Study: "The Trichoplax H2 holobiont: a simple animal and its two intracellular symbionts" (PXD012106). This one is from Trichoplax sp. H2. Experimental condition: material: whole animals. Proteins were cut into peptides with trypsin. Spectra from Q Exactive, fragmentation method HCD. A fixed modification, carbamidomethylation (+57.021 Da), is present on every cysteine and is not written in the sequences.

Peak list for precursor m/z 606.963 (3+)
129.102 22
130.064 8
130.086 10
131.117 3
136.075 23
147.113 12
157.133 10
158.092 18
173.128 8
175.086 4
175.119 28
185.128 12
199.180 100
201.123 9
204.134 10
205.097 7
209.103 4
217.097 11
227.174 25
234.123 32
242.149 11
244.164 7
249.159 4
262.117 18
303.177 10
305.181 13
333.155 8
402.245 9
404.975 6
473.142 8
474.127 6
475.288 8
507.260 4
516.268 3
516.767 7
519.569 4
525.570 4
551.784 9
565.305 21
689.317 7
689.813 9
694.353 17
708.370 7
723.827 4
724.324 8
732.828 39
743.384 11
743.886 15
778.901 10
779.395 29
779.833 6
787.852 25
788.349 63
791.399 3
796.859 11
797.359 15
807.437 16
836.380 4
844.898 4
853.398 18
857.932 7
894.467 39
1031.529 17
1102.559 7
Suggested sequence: ILQSCDAHSLEYVQR
Confidence: near certain, 99%
Runners-up: none found
Mods: only the fixed ones | Formula: C77H123N23O26S | Share of listed intensity explained: 64% | Backbone bonds with an ion: 13 of 14 | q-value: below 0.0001 | From protein: Eukaryotic translation initiation factor 3 subunit C (TRIADDRAFT_57236, B3RYW2) | Protein positions: 417-431 | Observed mass: 1817.867 Da | Order not shown by the fragments: C5-D6
Annotation:
136.075: immonium Y
158.092: y1-NH3
173.128: int(SL-CO)
175.119: y1
199.180: a2
201.123: int(SL)
209.103: int(AH)
227.174: b2
242.149: int(LQ)
303.177: y2
402.245: y3
507.260: y8-H2O++
516.268: y8++
551.784: y9++
565.305: y4
689.317: y11++
689.813: y11++ iso1
694.353: y5
723.827: y12-H2O++
724.324: y12-NH3++
732.828: y12++
787.852: y13-H2O++
788.349: b7
796.859: y13++
797.359: y13++ iso1
807.437: y6
844.898: y14-NH3++
853.398: y14++
894.467: y7
1031.529: y8
1102.559: y9